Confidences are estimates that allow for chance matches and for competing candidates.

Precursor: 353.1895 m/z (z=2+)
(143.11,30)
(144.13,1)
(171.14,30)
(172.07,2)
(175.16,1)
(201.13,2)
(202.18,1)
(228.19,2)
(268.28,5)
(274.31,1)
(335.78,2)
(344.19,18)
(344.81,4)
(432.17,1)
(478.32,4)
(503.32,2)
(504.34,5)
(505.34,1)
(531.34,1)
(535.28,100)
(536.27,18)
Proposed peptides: {"GLGGM(ox)VR": 0.98}
Calculated monoisotopic mass: 704.3639 Da | Backbone bonds with an ion: 3 of 6 | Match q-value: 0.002
Interpreted peaks:
- a_2, 143.11
- b_2, 171.14
- y_1, 175.16
- y_5++, 268.28
- precursor-H2O++, 344.19
- y_4, 478.32
- b_6, 531.34
- y_5, 535.28
- y_5 iso1, 536.27

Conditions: Organisms in this study: Bathymodiolus thermophilus and Bathymodiolus azoricus. Digested with trypsin. Expect fragment mass errors of up to 0.5 m/z.